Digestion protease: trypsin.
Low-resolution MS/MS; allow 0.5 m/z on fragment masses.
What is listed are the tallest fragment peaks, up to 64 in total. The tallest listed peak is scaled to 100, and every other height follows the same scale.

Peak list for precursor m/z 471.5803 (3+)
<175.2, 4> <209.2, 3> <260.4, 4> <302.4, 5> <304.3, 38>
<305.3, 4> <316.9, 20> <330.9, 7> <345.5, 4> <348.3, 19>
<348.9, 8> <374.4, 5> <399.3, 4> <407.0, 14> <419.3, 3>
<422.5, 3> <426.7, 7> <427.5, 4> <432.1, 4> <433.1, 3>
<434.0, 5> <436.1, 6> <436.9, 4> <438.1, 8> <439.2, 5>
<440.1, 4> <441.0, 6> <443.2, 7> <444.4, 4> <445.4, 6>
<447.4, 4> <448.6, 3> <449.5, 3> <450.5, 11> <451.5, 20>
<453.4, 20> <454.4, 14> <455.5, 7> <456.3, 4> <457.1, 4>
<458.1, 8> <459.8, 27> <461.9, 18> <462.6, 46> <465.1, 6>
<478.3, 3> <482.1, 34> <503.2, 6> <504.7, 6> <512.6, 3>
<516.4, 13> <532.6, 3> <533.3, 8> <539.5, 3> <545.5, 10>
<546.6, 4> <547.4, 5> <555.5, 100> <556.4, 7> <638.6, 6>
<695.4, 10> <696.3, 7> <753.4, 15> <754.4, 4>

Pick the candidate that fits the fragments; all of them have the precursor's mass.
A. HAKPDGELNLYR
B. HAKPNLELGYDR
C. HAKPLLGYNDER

C - HAKPLLGYNDER. Count of matched b and y ions: 7 for A, 7 for B and 14 for C.

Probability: 98%
Peak identities: 175.2 y1, 209.2 b2, 304.3 y2, 419.3 y3, 533.3 y4, 547.4 b5, 555.5 b10++, 753.4 y6, 754.4 y6 M+1